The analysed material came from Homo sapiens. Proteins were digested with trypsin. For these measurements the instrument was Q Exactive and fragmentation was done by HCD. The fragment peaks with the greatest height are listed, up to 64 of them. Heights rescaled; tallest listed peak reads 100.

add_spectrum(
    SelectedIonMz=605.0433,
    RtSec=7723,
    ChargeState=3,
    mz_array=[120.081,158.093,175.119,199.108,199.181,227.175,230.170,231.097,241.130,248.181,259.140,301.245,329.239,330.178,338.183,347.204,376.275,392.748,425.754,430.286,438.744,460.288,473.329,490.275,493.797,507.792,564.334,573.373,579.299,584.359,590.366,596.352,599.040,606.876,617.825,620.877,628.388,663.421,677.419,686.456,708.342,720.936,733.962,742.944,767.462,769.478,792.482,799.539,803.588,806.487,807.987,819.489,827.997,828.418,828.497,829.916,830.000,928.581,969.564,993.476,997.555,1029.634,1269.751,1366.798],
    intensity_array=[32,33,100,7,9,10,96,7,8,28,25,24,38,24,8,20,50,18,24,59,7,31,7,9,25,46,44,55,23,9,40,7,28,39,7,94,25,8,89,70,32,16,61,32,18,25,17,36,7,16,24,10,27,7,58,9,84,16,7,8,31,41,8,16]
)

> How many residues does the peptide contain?
Residue count: 14.

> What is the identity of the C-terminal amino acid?
Arginine, i.e. R.

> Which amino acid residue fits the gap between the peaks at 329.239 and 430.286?
The interval measures 101.047 and matches threonine (T), residue mass 101.048.

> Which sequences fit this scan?
- (tmt)-VTPTRTEIIILATR - 0.99

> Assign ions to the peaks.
{"158.093": "y1-NH3", "175.119": "y1", "199.108": "int(TP)", "199.181": "int(II-CO)", "227.175": "int(II)", "230.170": "whole tag", "231.097": "int(TE)", "259.140": "y2-NH3", "301.245": "a1", "329.239": "b1", "330.178": "y3-NH3", "347.204": "y3", "392.748": "b5 2+", "430.286": "b2", "460.288": "y4", "507.792": "b7 2+", "564.334": "b8 2+", "573.373": "y5", "584.359": "y10-H2O 2+", "599.040": "p-H2O 3+", "620.877": "b9 2+", "628.388": "b4", "677.419": "b10 2+", "686.456": "y6", "733.962": "b11 2+", "742.944": "y13 2+", "767.462": "b5-NH3", "769.478": "b12 2+", "799.539": "y7", "928.581": "y8", "997.555": "b7-NH3", "1029.634": "y9", "1269.751": "y11-NH3", "1366.798": "y12-NH3"}

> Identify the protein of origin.
Small ribosomal subunit protein uS3 (RPS3, P23396), residues 41 to 54.

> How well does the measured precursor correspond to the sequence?
Against the calculated m/z of 605.0418, the error is +2.5 ppm.

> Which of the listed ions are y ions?
y1, y3, y4, y5, y6, y7, y8, y9 and y13.